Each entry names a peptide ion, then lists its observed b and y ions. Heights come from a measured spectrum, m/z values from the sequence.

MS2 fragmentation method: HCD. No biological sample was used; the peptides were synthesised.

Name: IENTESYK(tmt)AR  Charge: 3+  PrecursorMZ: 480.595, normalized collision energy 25
ion 175.119: 20 = y1
ion 243.134: 190 = b2
ion 357.177: 10 = b3
ion 427.258: 50 = y5++
ion 491.780: 70 = y6++
ion 542.303: 130 = y7++
ion 599.325: 999 = y8++
ion 663.846: 599 = y9++

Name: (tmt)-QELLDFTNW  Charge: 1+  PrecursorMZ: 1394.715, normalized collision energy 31
ion 358.229: 130 = b1
ion 487.271: 360 = b2
ion 600.355: 390 = b3
ion 713.440: 300 = b4
ion 828.466: 999 = b5
ion 975.535: 290 = b6
ion 1076.583: 170 = b7
ion 1190.625: 170 = b8

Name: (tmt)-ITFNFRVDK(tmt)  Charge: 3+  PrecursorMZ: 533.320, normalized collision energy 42
ion 343.254: 450 = b1
ion 373.740: 50 = y4++
ion 376.276: 999 = y1
ion 444.302: 589 = b2
ion 447.274: 90 = y5++
ion 491.303: 739 = y2
ion 504.295: 50 = y6++
ion 504.795: 280 = b6++
ion 554.329: 60 = b7++
ion 577.830: 60 = y7++
ion 590.371: 639 = y3
ion 591.370: 579 = b3
ion 611.843: 340 = b8++
ion 628.353: 320 = y8++
ion 705.413: 539 = b4
ion 852.482: 150 = b5

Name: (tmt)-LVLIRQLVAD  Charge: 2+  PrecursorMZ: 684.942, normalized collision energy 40
ion 134.045: 80 = y1
ion 205.082: 160 = y2
ion 304.150: 20 = y3
ion 343.254: 769 = b1
ion 412.800: 529 = b5++
ion 442.323: 569 = b2
ion 476.829: 300 = b6++
ion 533.371: 589 = b7++
ion 555.407: 999 = b3
ion 582.905: 559 = b8++
ion 618.424: 220 = b9++
ion 668.491: 599 = b4
ion 701.394: 140 = y6
ion 814.478: 140 = y7
ion 824.592: 110 = b5
ion 927.562: 270 = y8
ion 1026.631: 410 = y9
ion 1065.735: 30 = b7
ion 1164.803: 30 = b8

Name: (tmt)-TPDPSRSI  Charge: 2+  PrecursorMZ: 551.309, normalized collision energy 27
ion 219.134: 20 = y2
ion 331.218: 120 = b1
ion 442.245: 50 = b6++
ion 485.761: 30 = b7++
ion 543.298: 999 = b3
ion 559.320: 989 = y5
ion 771.400: 60 = y7

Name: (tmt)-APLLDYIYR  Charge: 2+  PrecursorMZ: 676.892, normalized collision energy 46
ion 175.119: 979 = y1
ion 301.207: 949 = b1
ion 338.182: 240 = y2
ion 398.260: 150 = b2
ion 451.266: 100 = y3
ion 478.266: 10 = y7++
ion 511.344: 529 = b3
ion 614.330: 929 = y4
ion 624.428: 160 = b4
ion 729.357: 80 = y5
ion 739.455: 999 = b5
ion 842.441: 60 = y6
ion 902.518: 80 = b6
ion 955.525: 40 = y7
ion 1052.578: 120 = y8

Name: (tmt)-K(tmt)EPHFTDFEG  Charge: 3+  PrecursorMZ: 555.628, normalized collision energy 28
ion 205.082: 57 = y2
ion 294.218: 43 = b1++
ion 352.150: 43 = y3
ion 358.739: 157 = b2++
ion 407.265: 29 = b3++
ion 475.795: 428 = b4++
ion 549.329: 285 = b5++
ion 587.428: 14 = b1
ion 599.853: 143 = b6++
ion 657.366: 999 = b7++
ion 716.471: 14 = b2
ion 730.901: 385 = b8++
ion 795.422: 14 = b9++

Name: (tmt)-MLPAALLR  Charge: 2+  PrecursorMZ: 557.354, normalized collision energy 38
ion 175.119: 999 = y1
ion 272.184: 20 = y5++
ion 288.203: 70 = y2
ion 320.711: 20 = y6++
ion 361.211: 779 = b1
ion 401.287: 30 = y3
ion 472.324: 30 = y4
ion 474.295: 669 = b2
ion 571.348: 30 = b3
ion 640.414: 549 = y6
ion 642.385: 320 = b4
ion 713.422: 689 = b5
ion 753.498: 250 = y7
ion 826.506: 330 = b6
ion 939.590: 100 = b7

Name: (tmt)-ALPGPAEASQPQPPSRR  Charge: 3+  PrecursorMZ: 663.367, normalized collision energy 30
ion 175.119: 280 = y1
ion 301.207: 290 = b1
ion 306.682: 300 = y5++
ion 331.220: 10 = y2
ion 414.291: 699 = b2
ion 419.238: 410 = y7++
ion 483.267: 50 = y8++
ion 511.344: 10 = b3
ion 515.305: 40 = y4
ion 526.783: 70 = y9++
ion 562.302: 609 = y10++
ion 568.366: 300 = b4
ion 612.358: 240 = y5
ion 626.823: 20 = y11++
ion 710.868: 50 = y13++
ion 736.456: 170 = b6
ion 739.379: 80 = y14++
ion 740.416: 40 = y6
ion 787.905: 999 = y15++
ion 837.469: 310 = y7
ion 844.447: 240 = y16++
ion 865.498: 340 = b7
ion 907.492: 300 = b16++
ion 936.535: 110 = b8
ion 965.528: 20 = y8
ion 1023.567: 120 = b9
ion 1052.560: 30 = y9
ion 1151.626: 260 = b10
ion 1376.737: 80 = b12

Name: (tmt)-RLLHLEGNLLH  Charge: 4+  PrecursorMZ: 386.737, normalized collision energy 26
ion 156.077: 539 = y1
ion 193.639: 10 = b1++
ion 250.504: 60 = b4+++
ion 269.161: 110 = y2
ion 306.723: 30 = b3++
ion 331.213: 70 = b6+++
ion 350.220: 40 = b7+++
ion 375.253: 999 = b4++
ion 386.271: 170 = b1
ion 388.235: 30 = b8+++
ion 431.795: 190 = b5++
ion 496.316: 110 = b6++
ion 524.827: 150 = b7++
ion 553.309: 140 = y5
ion 581.848: 689 = b8++
ion 612.439: 40 = b3
ion 638.390: 90 = b9++
ion 682.352: 60 = y6
ion 749.498: 30 = b4